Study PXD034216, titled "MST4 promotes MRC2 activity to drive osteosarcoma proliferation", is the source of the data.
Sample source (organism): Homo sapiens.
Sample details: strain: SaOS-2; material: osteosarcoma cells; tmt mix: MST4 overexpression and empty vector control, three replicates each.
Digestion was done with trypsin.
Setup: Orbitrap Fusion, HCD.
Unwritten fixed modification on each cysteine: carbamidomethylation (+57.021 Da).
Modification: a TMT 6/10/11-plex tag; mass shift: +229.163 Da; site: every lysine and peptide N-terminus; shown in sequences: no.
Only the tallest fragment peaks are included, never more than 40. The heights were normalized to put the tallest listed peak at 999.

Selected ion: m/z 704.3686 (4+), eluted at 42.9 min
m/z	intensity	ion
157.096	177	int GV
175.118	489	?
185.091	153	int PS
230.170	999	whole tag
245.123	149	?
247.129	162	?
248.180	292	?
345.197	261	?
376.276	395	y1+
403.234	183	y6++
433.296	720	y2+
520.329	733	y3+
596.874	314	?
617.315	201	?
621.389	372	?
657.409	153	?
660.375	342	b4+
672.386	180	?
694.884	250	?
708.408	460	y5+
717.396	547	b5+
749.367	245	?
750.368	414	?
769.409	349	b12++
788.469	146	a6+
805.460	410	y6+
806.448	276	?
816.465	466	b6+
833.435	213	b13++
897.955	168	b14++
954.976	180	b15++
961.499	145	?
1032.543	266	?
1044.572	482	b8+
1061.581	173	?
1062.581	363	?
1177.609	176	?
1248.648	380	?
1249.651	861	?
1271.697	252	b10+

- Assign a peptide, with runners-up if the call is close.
  TLTDGVLDINHEQENTPSTSGK
ID confidence: very strong, 99%